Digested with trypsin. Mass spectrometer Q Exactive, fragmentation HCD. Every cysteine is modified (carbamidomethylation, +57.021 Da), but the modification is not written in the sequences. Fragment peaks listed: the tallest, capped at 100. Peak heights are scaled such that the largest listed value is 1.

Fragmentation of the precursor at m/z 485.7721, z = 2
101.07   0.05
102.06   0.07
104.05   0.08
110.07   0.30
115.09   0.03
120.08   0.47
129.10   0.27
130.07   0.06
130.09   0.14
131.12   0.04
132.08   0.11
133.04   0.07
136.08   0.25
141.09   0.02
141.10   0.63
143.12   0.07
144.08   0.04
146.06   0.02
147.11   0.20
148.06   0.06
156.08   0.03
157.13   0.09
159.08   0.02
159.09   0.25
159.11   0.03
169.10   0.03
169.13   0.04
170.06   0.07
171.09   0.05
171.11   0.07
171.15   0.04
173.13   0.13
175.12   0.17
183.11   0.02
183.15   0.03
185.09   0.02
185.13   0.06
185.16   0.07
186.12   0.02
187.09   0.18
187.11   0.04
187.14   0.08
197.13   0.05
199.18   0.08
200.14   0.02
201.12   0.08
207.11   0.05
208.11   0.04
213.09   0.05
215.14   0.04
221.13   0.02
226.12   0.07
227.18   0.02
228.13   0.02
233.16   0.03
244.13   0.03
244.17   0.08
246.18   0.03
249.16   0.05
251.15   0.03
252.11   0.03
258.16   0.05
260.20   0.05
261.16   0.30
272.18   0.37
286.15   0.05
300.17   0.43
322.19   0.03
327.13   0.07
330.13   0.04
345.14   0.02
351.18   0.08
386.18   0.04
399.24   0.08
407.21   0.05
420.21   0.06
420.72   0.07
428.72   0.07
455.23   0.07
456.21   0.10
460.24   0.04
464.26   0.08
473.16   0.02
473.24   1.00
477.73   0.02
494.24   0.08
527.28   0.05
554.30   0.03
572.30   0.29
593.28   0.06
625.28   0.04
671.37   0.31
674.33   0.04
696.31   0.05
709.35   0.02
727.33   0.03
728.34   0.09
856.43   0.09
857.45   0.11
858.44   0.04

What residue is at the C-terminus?
K, that is, lysine.

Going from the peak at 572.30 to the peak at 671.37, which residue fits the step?
The residue mass of valine (V) is 99.07, which matches the gap of 99.07.

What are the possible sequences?
1. LWVVPDNK - 0.99

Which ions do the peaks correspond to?
- 129.10: y1-H2O
- 130.09: y1-NH3
- 147.11: y1
- 159.09: W immonium
- 244.13: y2-NH3
- 261.16: y2
- 272.18: a2
- 300.17: b2
- 327.13: PDN internal
- 399.24: b3
- 420.72: y7-NH3^2+
- 455.23: y4-H2O
- 456.21: y4-NH3
- 473.24: y4
- 554.30: y5-H2O
- 572.30: y5
- 671.37: y6
- 857.45: y7

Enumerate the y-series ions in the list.
y1, y2, y4, y5, y6 and y7.

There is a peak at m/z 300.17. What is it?
m/z 300.17, ion b2, the first 2 residues (LW), charge 1+.